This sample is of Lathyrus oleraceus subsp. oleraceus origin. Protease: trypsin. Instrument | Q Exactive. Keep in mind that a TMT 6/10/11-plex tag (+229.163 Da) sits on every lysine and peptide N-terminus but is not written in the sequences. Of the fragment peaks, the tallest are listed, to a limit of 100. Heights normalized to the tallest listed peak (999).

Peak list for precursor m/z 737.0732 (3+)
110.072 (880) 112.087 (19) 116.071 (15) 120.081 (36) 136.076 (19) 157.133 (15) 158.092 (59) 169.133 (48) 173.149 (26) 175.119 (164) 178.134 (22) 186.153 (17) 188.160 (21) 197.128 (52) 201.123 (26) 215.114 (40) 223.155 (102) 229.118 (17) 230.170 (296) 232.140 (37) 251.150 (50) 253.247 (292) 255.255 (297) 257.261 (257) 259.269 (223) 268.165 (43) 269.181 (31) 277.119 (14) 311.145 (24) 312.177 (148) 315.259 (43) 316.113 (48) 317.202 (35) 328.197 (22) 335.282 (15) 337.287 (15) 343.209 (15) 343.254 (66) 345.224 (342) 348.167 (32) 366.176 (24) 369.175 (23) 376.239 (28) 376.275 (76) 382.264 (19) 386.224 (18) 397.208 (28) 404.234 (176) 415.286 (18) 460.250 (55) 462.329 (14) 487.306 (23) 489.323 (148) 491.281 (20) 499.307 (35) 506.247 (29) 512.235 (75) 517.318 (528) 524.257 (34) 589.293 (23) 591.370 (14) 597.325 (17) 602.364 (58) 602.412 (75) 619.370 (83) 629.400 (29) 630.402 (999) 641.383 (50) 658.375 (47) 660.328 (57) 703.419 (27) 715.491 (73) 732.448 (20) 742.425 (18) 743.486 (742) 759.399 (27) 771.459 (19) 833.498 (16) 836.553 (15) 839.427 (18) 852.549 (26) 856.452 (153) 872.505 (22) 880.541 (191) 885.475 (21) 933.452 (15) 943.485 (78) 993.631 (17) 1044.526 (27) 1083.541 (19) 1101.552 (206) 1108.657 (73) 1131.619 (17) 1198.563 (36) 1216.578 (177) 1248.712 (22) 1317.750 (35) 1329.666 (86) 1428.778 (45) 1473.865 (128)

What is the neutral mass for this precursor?
M = (m/z − 1.00728) × 3 = 2208.198 Da.

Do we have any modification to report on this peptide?
Nope.

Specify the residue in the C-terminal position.
Arginine (R).

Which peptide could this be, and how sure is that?
- SSLLLHIDGTSPVAEDIGR (99%)

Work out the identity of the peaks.
immonium H (110.072), immonium R-NH3 (112.087), y1-NH3 (158.092), internal-PV-CO (169.133), y1 (175.119), internal-PV (197.128), internal-SL (201.123), y2-NH3 (215.114), internal-LH-CO (223.155), internal-ID (229.118), cleaved tag (230.170), y2 (232.140), internal-LH (251.150), internal-PVA (268.165), internal-AED (316.113), b1 (317.202), y3-NH3 (328.197), y3 (345.224), internal-HID (366.176), a2 (376.239), b2-H2O (386.224), internal-PVAE (397.208), b2 (404.234), y4 (460.250), a3 (489.323), b3-H2O (499.307), internal-PVAED (512.235), b3 (517.318), y5 (589.293), b4 (630.402), y6 (660.328), a5 (715.491), b5 (743.486), y7 (759.399), y8-NH3 (839.427), a6 (852.549), y8 (856.452), b6 (880.541), y9 (943.485), b7 (993.631), y10 (1044.526), y11-H2O (1083.541), y11 (1101.552), b8 (1108.657), y12-H2O (1198.563), y12 (1216.578), b10-H2O (1248.712), y13 (1329.666)

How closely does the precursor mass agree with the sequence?
The calculated m/z comes out at 737.0724, for an error of +1.1 ppm.

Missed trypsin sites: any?
Zero missed sites.

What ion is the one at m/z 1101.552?
m/z 1101.552, ion y11, the last 11 residues (GTSPVAEDIGR), charge 1+.

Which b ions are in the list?
b1, b2, b3, b4, b5, b6, b7 and b8.